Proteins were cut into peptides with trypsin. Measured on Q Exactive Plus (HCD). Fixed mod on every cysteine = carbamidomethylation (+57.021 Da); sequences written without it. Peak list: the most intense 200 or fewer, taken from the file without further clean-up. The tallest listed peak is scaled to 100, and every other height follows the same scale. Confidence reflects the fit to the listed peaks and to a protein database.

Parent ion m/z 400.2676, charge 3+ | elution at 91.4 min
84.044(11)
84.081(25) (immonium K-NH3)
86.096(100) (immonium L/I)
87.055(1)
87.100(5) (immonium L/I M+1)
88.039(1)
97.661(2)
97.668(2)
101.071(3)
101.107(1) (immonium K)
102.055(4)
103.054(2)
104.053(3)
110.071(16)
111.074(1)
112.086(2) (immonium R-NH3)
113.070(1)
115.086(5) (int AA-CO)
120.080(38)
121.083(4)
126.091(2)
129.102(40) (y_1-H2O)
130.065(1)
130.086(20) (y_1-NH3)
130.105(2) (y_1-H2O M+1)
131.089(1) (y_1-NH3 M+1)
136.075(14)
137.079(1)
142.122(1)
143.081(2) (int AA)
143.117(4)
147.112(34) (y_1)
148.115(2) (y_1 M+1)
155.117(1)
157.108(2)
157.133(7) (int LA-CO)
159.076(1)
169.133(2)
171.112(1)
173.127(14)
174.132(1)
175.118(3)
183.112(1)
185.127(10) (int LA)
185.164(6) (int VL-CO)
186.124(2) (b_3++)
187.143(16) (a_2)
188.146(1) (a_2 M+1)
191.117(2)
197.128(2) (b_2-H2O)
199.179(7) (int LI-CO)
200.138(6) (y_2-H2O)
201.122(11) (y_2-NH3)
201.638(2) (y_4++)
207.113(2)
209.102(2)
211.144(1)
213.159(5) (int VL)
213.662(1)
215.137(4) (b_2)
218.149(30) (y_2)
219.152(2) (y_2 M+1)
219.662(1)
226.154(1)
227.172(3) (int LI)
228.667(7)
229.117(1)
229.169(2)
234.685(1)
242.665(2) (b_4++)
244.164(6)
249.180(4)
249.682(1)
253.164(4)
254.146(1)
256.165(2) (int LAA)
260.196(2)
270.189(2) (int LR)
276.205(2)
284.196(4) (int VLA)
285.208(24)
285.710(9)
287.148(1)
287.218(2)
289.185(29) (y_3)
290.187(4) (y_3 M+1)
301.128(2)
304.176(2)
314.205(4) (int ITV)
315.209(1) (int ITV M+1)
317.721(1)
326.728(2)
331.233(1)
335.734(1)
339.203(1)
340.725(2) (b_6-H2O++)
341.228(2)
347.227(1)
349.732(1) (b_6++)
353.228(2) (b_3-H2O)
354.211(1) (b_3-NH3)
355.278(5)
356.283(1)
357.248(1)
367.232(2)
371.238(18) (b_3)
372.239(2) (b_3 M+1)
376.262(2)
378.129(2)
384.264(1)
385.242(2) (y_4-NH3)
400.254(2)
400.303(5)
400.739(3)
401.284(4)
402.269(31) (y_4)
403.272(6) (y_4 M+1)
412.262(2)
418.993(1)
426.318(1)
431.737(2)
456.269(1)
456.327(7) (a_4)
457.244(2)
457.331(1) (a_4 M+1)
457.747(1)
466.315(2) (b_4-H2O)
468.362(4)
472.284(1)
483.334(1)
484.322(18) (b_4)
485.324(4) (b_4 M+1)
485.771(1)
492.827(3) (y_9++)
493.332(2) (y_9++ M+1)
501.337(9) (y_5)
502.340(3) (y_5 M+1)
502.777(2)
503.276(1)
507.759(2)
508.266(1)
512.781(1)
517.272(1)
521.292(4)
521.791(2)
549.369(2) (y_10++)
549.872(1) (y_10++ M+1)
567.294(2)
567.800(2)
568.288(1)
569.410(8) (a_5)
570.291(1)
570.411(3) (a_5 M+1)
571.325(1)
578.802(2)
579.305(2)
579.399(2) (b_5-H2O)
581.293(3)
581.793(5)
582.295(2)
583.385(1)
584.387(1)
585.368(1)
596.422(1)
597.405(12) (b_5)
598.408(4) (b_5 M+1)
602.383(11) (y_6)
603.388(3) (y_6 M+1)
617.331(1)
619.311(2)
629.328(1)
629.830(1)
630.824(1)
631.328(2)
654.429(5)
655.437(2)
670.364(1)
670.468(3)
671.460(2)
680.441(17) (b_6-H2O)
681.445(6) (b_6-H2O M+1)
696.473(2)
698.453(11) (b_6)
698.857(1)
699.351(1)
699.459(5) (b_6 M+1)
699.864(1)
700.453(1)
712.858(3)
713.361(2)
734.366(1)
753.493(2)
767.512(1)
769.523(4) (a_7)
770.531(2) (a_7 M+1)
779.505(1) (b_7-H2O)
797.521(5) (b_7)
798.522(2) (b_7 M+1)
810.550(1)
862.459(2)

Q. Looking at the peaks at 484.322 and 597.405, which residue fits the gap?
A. A residue mass of 113.084, that of leucine or isoleucine (L/I), matches the observed gap of 113.083.

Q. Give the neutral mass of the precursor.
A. Take the m/z, subtract 1.00728, multiply what remains by 3, and you get 1197.781 Da.

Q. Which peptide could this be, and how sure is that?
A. TLRLITVLAAK (confidence 99%)

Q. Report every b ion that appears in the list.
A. b2, b3, b4, b5, b6 and b7.

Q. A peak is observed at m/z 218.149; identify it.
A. At m/z 218.149: y_2, corresponding to the last 2 residues (AK), charge 1+.

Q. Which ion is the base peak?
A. The ion observed at m/z 86.096 is immonium L/I. It represents the immonium ion of leucine or isoleucine.

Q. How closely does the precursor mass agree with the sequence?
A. A theoretical m/z of 400.2676 puts the error at +0.1 ppm.